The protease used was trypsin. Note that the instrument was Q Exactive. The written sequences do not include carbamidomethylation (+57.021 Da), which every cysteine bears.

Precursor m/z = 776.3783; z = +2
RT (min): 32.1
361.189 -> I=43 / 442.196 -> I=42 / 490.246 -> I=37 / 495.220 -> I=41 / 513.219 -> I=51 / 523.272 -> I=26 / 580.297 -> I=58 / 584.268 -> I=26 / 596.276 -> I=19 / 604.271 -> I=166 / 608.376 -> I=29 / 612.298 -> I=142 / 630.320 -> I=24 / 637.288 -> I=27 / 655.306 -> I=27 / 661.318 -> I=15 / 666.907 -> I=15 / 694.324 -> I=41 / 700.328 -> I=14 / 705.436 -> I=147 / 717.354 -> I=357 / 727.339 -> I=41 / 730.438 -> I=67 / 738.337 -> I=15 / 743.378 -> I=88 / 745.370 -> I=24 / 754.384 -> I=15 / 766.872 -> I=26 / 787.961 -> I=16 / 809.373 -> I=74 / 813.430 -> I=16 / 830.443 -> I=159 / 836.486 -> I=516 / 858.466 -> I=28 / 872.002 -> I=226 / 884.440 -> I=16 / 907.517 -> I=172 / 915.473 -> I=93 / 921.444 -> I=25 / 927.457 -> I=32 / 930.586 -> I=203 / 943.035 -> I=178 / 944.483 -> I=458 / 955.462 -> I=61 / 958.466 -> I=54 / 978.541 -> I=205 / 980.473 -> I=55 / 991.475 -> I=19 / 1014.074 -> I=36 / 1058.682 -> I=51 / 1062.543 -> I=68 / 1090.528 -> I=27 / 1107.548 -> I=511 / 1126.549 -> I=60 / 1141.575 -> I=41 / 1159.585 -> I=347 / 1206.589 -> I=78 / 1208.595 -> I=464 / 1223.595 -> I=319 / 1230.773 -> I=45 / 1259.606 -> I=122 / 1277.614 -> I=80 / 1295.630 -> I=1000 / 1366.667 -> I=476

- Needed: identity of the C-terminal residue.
  R, arginine.

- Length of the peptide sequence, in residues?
  14 residues long.

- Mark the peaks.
  361.189 -> y3, 604.271 -> y5, 700.328 -> y6-NH3, 717.354 -> y6, 830.443 -> y7, 927.457 -> y8-NH3, 944.483 -> y8, 1090.528 -> y9-NH3, 1107.548 -> y9, 1208.595 -> y10, 1277.614 -> y11-H2O, 1295.630 -> y11, 1366.667 -> y12

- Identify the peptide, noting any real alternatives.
  #1 NAASTYNILNEEGR: secure, 99%

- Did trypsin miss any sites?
  None present.

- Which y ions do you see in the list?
  y3, y5, y6, y7, y8, y9, y10, y11 and y12.

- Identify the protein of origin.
  NADH dehydrogenase [ubiquinone] 1 alpha subcomplex assembly factor 3 (AXX17_At3g54560, A0A178VD63), residues 144 to 157 (not unique: other genes encoding it, 5).

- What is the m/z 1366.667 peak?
  m/z 1366.667 is due to y12, that is, the last 12 residues (ASTYNILNEEGR), charge 1+.